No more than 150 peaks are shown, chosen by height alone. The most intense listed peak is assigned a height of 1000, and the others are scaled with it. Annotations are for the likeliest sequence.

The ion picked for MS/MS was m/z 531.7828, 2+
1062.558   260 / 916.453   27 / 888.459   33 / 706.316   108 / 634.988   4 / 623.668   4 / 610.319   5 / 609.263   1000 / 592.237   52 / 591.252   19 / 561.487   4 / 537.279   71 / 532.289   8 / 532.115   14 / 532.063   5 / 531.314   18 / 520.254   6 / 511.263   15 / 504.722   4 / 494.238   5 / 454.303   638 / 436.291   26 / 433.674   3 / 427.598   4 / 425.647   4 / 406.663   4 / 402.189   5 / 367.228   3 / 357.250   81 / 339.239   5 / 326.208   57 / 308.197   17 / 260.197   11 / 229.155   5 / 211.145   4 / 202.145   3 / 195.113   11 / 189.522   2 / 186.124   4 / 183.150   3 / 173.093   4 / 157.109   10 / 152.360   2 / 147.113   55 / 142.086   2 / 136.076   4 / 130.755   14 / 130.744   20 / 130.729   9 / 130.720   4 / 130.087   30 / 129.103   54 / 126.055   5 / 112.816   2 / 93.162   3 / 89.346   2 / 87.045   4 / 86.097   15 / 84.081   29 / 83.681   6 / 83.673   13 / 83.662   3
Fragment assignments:
147.113 → y1
260.197 → y2
357.250 → y3
454.303 → y4
494.238 → b4
609.263 → b5
706.316 → b6
402.189 → b7^2+
916.453 → b8
129.103 → y1-H2O
130.087 → y1-NH3
339.239 → y3-H2O
436.291 → y4-H2O
591.252 → b5-H2O
592.237 → b5-NH3
888.459 → a8
1062.558 → p
183.150 → internal PL-CO
195.113 → internal PP
211.145 → internal PL
308.197 → internal PPL
84.081 → imm K-NH3
86.097 → imm L/I
136.076 → imm Y
Proposed peptides:
#1 RSYSDPPLK, probability 0.99
Formula: C47H75N13O15
Monoisotopic mass: 1061.5506 Da
Matched intensity: 88%
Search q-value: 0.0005
Protein match: Heterogeneous nuclear ribonucleoprotein F (HNRNPF, P52597)
Precursor neutral mass: 1061.551 Da

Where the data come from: Sample species: Homo sapiens. Sample conditions: material: leukemic blasts; clinical group: acute myeloid leukemia; extract: MHC class I peptides. The analysis was done without digesting the sample with a protease. Note that the instrument was Q Exactive HF.